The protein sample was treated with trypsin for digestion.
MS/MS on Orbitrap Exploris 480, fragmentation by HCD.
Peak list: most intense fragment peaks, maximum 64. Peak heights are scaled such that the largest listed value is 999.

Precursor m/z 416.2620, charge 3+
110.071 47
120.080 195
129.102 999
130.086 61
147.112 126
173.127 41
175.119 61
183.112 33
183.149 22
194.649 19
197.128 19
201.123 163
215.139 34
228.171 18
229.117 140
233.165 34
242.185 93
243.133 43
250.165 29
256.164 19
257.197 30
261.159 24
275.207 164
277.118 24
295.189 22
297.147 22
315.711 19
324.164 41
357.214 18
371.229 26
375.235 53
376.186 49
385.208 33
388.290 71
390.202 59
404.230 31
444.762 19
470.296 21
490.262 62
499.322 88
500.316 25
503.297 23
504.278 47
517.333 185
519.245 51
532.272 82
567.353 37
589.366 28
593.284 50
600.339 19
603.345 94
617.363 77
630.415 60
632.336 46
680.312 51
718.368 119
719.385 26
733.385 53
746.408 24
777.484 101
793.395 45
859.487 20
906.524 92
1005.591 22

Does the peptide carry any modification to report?
No modifications to list.

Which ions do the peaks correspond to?
F immonium (120.080) | y1-H2O (129.102) | y1-NH3 (130.086) | y1 (147.112) | y3 2+ (194.649) | b2 (242.185) | y4-H2O 2+ (250.165) | y2-H2O (257.197) | y2 (275.207) | y5 2+ (315.711) | b6-NH3 2+ (357.214) | int EIK (371.229) | int VEF (376.186) | y3 (388.290) | int EFI (390.202) | y7-H2O 2+ (444.762) | b4 (470.296) | y4-H2O (499.322) | y8 2+ (503.297) | int KVEF (504.278) | y4 (517.333) | int EFIE (519.245) | y9 2+ (567.353) | a5 (589.366) | b5-NH3 (600.339) | b5 (617.363) | y5 (630.415) | y6 (777.484) | b7 (859.487) | y7 (906.524) | y8 (1005.591)

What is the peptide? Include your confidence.
IKVEFIEIKK
Confidence: 99%